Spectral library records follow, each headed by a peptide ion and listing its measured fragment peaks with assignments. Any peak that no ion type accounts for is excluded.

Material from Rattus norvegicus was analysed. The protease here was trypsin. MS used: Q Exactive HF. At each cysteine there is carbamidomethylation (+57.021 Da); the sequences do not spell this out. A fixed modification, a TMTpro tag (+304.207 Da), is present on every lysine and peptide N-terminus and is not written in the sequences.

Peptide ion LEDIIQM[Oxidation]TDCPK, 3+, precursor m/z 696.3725
[775.453, 100] (b4+)
[548.373, 97] (y2+)
[662.369, 94] (b3+)
[888.537, 56] (b5+)
[451.320, 47] (y1+)
[708.404, 27] (y3+)
[1016.595, 19] (b6+)
[418.299, 19] (b1+)
[823.431, 15] (y4+)
[924.478, 14] (y5+)
[305.215, 13] (whole tag)
[242.150, 6] (internal-IQ)
[1163.632, 5] (b7+)
[860.542, 5] (a5+)
[547.341, 5] (b2+)
[249.090, 5] (internal-M[Oxidation]T)
[276.101, 5] (internal-QM[Oxidation])
[747.460, 5] (a4+)
[1007.517, 5] (y6-CH4SO+)
[390.304, 4] (a1+)
[1099.633, 4] (b7-CH4SO+)
[474.165, 4] (internal-TDCP)
Probability correct: 99%

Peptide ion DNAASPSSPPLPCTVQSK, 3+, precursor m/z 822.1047
[1123.611, 100] (y7+)
[763.391, 90] (b5+)
[1430.801, 84] (y10+)
[1034.508, 47] (b8+)
[538.352, 45] (y2+)
[1016.497, 44] (b8-H2O+)
[676.359, 44] (b4+)
[666.411, 42] (y3+)
[451.320, 32] (y1+)
[745.380, 25] (b5-H2O+)
[308.197, 21] (internal-PPL)
[1006.514, 20] (a8+)
[605.322, 19] (b3+)
[866.528, 19] (y5+)
[947.476, 19] (b7+)
[765.480, 16] (y4+)
[258.091, 16] (internal-PC)
[1341.698, 15] (b11+)
[305.214, 15] (whole tag)
[359.138, 12] (internal-PCT)
[420.242, 10] (b1+)
[649.385, 10] (y3-NH3+)
[1333.750, 10] (y9+)
[341.128, 9] (internal-PCT-H2O)
[1026.558, 9] (y6+)
[735.396, 8] (a5+)
[1228.614, 8] (b10+)
[1113.547, 7] (b9-H2O+)
[1313.704, 6] (a11+)
[230.096, 6] (internal-PC-CO)
[195.113, 6] (internal-PP)
Probability correct: 99%

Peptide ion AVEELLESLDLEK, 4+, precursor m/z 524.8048
[733.405, 100] (b4+)
[451.320, 68] (y1+)
[846.489, 62] (b5+)
[580.362, 42] (y2+)
[604.363, 31] (b3+)
[475.320, 29] (b2+)
[376.251, 23] (b1+)
[348.257, 20] (a1+)
[562.352, 19] (y2-H2O+)
[808.473, 14] (y4+)
[693.446, 13] (y3+)
[201.123, 11] (internal-SL)
[243.134, 11] (internal-EL)
[305.214, 9] (whole tag)
[312.155, 9] (internal-LES-H2O)
[316.150, 7] (internal-SLD)
[215.139, 7] (internal-EL-CO)
[173.128, 7] (internal-SL-CO)
[705.410, 6] (a4+)
[229.118, 5] (internal-VE)
[828.478, 5] (b5-H2O+)
[330.166, 5] (internal-LES)
[1157.638, 4] (b8-H2O+)
[959.573, 4] (b6+)
[259.091, 4] (internal-EE)
[445.193, 4] (internal-ESLD)
[1008.589, 3] (y6+)
[1088.617, 3] (b7+)
[199.071, 3] (internal-ES-H2O)
[226.164, 3] (y1++)
[227.175, 3] (internal-LL)
[217.082, 3] (internal-ES)
[447.325, 3] (a2+)
[790.462, 3] (y4-H2O+)
[241.082, 3] (internal-EE-H2O)
[576.367, 2] (a3+)
[199.180, 2] (internal-LL-CO)
[921.556, 2] (y5+)
[715.394, 2] (b4-H2O+)
Probability correct: 99%